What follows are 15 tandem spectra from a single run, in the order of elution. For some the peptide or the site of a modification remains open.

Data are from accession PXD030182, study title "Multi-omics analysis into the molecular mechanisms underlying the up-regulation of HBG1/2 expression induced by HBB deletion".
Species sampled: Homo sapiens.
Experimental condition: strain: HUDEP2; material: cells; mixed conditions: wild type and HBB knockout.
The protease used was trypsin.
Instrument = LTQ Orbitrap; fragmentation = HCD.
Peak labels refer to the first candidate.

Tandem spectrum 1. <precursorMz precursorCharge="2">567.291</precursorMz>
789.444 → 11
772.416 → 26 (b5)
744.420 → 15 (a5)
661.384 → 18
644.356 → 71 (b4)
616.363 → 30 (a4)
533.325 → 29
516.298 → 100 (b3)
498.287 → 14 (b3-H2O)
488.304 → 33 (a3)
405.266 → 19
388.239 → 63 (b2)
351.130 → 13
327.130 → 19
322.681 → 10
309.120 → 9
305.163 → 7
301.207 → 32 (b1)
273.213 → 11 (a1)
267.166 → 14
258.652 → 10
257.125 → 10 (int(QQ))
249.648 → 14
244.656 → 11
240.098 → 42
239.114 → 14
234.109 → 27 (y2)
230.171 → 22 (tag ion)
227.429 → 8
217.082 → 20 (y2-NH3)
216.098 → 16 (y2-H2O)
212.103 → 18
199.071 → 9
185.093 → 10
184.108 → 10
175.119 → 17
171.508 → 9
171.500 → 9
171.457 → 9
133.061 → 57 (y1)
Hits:
- (tmt)-ASQQQQTN - high, 99%
Theoretical neutral mass: 1132.5676 Da
Bonds covered: 7 of 7
Protein match: Nibrin (NBN, O60934)
Peptide ends: one end was not made by the enzyme
Order taken from the database: none

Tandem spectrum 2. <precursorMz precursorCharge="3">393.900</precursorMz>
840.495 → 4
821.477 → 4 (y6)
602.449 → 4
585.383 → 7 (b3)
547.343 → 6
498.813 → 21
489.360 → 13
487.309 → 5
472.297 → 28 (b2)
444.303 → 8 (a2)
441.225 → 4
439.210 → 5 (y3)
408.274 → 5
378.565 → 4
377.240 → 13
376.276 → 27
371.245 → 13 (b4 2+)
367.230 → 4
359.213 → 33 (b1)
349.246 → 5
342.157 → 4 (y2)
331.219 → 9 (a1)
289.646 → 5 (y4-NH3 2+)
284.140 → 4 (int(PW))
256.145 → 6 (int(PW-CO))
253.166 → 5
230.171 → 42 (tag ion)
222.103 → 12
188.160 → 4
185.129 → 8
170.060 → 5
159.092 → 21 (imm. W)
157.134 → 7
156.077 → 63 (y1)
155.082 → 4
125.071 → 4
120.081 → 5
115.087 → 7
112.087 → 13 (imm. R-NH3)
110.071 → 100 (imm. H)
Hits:
- (tmt)-EILRPWH - fairly high, 85%
- (tmt)-ELIRPWH - very low, 10%
The I/L forms fit the peaks equally well.
Theoretical neutral mass: 1178.6763 Da
Bonds covered: 6 of 6
Peptide ends: one end was not made by the enzyme
Order taken from the database: none

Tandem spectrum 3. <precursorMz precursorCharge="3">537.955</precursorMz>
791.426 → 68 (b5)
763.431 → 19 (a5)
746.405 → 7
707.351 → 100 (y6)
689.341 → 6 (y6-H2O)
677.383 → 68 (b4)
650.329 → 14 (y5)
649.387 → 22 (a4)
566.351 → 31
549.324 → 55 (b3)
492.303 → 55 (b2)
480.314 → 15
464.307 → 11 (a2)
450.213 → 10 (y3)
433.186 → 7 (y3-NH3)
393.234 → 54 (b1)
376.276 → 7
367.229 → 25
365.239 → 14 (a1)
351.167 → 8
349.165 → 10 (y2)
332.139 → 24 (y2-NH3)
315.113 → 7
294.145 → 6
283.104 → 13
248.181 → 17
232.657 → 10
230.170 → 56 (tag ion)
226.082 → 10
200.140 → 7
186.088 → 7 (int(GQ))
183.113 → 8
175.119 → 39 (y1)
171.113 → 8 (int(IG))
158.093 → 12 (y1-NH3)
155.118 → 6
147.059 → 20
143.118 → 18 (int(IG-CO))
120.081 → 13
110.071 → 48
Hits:
- [+229.1629]-YVGQNIGLSTC[+71.0371]R at M+1 - fairly high, 90%
Protein match: NmrA-like family domain-containing protein 1 (NMRAL1, Q9HBL8)

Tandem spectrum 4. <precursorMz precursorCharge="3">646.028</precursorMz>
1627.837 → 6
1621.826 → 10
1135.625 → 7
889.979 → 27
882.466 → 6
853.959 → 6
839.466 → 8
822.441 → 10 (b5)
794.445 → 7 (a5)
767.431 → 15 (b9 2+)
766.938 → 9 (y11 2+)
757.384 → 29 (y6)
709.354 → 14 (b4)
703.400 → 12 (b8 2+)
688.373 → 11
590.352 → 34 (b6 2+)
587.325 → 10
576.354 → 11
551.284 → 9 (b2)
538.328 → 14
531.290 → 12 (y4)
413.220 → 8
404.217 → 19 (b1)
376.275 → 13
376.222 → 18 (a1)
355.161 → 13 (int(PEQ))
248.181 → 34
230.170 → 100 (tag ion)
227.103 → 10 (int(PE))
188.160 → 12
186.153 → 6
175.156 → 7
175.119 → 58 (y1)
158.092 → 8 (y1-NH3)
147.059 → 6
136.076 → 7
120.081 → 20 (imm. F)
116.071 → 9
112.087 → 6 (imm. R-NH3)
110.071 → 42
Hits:
- [+229.1629]-C[+71.0371]FTGLK[+229.1629]PEQVER - fairly high, 90%
Protein match: Aspartate aminotransferase, mitochondrial (GOT2, P00505)

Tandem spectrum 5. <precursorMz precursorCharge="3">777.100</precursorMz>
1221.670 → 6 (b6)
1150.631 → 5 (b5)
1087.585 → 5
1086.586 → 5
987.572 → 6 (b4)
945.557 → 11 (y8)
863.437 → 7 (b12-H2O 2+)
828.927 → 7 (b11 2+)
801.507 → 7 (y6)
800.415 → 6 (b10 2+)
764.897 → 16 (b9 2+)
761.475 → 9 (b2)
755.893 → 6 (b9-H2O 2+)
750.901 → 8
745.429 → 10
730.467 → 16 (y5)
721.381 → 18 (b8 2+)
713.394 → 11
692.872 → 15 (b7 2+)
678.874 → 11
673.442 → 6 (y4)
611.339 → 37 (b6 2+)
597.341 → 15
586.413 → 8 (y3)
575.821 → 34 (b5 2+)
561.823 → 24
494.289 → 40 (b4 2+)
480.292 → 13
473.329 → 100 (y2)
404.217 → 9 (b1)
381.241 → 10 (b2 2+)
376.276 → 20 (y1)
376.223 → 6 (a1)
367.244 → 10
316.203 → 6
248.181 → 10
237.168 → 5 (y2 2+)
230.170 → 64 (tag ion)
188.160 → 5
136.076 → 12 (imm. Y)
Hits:
- [+229.1629]-C[+71.0371]K[+229.1629]PEYAYGSAGSLPK[+229.1629] - fairly high, 90%
Protein match: Peptidyl-prolyl cis-trans isomerase FKBP5 (FKBP5, Q13451)

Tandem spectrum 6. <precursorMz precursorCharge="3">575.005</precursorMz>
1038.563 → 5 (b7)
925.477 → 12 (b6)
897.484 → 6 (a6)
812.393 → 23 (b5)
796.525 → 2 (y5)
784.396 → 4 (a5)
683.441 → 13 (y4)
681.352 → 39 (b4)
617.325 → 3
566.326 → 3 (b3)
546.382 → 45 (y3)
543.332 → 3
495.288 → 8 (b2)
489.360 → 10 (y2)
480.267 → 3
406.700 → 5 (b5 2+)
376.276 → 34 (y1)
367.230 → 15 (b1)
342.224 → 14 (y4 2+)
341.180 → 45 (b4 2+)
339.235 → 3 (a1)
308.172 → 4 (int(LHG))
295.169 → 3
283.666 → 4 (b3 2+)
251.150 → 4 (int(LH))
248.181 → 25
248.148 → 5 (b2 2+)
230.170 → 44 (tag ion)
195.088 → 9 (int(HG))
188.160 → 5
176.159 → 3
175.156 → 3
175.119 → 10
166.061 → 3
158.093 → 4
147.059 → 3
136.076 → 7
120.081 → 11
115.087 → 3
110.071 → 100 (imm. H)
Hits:
- (tmt)-HQADMLLHGIK(tmt) at M+2 - high, 99%
Theoretical neutral mass: 1719.9860 Da
Bonds covered: 10 of 10
Protein match: Protein FAM118A (FAM118A, Q9NWS6)
Order taken from the database: none

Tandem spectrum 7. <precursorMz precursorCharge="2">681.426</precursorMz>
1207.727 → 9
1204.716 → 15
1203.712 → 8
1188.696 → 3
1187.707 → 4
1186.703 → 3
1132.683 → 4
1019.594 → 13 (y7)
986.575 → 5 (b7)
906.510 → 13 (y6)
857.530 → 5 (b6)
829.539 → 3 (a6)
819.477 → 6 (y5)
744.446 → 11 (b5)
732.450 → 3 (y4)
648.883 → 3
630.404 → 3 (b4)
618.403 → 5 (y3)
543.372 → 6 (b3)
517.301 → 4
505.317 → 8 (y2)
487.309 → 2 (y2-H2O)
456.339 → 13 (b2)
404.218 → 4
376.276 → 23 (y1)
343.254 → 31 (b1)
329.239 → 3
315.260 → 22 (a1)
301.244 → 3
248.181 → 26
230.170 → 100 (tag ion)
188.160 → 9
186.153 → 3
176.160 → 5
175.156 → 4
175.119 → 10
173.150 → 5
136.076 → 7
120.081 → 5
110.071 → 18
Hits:
- (tmt)-IISSNLEK(tmt) - high, 99%
Theoretical neutral mass: 1360.8332 Da
Bonds covered: 7 of 7
Protein match: Proteasome activator complex subunit 2 (PSME2, Q9UL46)
Peptide ends: one end was not made by the enzyme
Order taken from the database: none

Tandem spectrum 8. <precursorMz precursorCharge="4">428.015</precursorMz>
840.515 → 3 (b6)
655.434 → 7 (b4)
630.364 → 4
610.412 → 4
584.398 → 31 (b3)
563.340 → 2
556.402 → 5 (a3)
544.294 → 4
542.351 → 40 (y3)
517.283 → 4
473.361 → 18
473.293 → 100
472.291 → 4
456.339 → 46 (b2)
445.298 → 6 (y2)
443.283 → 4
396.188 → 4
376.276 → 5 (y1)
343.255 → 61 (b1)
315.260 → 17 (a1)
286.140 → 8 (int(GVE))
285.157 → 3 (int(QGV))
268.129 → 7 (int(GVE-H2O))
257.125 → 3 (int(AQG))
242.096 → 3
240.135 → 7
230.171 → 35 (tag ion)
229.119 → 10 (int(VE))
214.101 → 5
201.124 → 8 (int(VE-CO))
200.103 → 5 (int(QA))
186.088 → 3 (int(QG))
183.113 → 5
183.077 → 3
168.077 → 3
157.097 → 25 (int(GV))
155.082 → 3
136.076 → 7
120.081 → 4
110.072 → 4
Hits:
- (tmt)-LLQAQGVEVPS(-h2o)K(tmt) - fairly high, 90%
Theoretical neutral mass: 1708.0289 Da
Bonds covered: 8 of 11
Protein match: Eukaryotic translation initiation factor 5B (EIF5B, O60841)
Order taken from the database: Q5-G6, V7-V9

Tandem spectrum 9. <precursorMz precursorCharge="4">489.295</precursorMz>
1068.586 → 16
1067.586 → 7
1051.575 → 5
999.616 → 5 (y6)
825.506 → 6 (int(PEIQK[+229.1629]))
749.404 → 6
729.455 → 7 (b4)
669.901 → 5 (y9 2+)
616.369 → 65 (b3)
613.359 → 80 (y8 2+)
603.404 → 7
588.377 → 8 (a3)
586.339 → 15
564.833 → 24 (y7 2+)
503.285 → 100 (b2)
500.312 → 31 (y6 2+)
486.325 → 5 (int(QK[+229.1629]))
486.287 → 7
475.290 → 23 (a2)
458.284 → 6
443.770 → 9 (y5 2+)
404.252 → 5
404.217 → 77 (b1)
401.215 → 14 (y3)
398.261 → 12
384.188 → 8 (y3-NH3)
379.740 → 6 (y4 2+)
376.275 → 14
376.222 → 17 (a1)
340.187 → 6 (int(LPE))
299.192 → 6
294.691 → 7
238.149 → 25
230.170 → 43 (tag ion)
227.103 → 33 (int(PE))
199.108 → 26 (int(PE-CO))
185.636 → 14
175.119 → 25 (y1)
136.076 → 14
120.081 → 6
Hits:
- [+229.1629]-C[+71.0371]VILPEIQK[+229.1629]PER - fairly high, 90%
Protein match: Protein transport protein Sec61 subunit alpha isoform 1 (SEC61A1, P61619)

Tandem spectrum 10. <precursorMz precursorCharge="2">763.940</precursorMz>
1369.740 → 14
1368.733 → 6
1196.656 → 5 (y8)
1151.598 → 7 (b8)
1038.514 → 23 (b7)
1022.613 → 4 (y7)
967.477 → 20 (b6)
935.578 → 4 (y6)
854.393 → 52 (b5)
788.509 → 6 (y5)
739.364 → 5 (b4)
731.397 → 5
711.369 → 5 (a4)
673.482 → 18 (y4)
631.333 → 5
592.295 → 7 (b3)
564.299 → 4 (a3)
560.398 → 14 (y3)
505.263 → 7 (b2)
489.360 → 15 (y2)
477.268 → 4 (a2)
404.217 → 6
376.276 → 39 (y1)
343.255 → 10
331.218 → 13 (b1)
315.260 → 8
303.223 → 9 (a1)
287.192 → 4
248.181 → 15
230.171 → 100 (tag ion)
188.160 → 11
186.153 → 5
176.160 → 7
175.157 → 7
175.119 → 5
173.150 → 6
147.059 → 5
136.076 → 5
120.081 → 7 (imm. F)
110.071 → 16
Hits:
- [+229.1629]-TC[+71.0371]SFDLAIK[+229.1629] - fairly high, 90%
Protein match: Multiple inositol polyphosphate phosphatase 1 (MINPP1, Q9UNW1)

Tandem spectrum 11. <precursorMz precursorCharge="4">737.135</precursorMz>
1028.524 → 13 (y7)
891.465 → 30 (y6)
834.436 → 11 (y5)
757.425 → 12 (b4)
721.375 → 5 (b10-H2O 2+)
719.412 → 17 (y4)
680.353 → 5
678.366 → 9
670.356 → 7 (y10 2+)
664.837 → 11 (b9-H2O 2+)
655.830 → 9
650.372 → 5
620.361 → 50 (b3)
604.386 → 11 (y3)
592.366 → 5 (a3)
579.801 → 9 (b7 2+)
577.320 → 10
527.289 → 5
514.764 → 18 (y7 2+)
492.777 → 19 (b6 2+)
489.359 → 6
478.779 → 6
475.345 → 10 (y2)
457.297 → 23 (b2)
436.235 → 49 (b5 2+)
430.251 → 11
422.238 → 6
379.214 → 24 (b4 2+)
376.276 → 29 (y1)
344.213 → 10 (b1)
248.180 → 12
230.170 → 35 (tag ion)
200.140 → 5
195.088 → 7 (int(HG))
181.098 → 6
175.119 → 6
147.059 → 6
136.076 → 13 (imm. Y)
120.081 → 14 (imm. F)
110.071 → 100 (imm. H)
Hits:
- [+229.1629]-NLYHNLC[+71.0371]TSLFPTIHGN[+0.9840]DEVK[+229.1629] - fairly high, 90%
Protein match: DNA replication licensing factor MCM6 (MCM6, Q14566)

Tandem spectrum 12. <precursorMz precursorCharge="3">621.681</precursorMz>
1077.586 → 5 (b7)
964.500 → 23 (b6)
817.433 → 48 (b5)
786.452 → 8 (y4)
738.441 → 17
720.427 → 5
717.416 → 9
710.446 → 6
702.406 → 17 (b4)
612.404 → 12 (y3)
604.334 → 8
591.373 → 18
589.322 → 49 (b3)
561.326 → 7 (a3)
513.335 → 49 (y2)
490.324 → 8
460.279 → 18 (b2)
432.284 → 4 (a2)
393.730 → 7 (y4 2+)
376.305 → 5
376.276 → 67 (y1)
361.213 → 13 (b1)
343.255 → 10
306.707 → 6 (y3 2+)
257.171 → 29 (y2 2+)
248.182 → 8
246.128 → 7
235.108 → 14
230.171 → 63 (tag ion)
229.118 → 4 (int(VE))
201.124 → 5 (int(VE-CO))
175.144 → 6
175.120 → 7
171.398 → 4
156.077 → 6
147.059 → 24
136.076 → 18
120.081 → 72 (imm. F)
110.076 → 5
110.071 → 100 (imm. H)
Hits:
- [+229.1629]-MVEIN[+0.9840]FLC[+71.0371]VHK[+229.1629] - fairly high, 90%

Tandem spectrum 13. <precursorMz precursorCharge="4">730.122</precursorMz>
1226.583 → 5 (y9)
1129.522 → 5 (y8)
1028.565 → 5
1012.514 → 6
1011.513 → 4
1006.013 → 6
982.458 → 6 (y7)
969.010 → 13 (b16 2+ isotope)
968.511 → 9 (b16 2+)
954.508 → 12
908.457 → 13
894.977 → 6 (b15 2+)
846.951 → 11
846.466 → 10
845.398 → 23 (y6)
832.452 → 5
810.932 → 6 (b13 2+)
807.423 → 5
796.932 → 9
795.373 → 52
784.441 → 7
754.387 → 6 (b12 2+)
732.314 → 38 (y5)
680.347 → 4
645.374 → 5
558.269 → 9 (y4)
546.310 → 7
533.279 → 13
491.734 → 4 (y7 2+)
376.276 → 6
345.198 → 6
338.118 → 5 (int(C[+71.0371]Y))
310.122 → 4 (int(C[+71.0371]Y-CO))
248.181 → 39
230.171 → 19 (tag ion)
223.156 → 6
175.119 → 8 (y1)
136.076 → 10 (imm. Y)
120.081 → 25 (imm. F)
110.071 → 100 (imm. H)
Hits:
- TK[+229.1629]DSTFDLPADSIAPFHIC[+71.0371]YYGR - medium, 80%

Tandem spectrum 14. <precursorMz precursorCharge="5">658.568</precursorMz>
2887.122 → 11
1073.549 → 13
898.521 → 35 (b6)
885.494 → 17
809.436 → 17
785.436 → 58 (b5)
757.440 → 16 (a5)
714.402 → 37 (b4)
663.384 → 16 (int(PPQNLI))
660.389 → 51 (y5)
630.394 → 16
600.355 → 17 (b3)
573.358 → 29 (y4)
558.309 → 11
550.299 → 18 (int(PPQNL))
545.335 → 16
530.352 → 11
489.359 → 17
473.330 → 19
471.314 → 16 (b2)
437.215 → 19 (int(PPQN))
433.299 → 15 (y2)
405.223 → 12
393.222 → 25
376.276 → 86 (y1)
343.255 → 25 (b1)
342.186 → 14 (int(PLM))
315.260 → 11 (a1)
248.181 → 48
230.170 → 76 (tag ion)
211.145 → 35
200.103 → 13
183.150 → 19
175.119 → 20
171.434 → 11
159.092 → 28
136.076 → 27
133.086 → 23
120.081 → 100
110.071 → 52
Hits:
- (tmt)-IQENALPLMLAEPPQNLIAQSQSGT(-h2o)GK(tmt) - very low, 35%

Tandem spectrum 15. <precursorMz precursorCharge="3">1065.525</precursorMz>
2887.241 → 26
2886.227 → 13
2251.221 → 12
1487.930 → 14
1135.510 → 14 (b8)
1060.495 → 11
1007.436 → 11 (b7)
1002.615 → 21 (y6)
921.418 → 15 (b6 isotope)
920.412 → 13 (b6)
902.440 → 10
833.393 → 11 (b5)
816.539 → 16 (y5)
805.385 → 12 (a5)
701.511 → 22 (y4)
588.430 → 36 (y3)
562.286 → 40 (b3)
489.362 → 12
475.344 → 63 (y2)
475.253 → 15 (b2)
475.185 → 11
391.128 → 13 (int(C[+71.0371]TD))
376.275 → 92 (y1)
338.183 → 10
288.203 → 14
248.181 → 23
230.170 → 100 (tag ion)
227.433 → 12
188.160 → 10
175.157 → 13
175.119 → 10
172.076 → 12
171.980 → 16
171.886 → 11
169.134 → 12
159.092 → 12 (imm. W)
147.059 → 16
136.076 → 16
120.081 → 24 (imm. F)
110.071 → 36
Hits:
- [+229.1629]-AC[+71.0371]SPC[+71.0371]SSQSSSSGIC[+71.0371]TDFWDLLVK[+229.1629] at M+2 - fairly high, 90%
Protein match: E3 ubiquitin-protein ligase HUWE1 (HUWE1, Q7Z6Z7)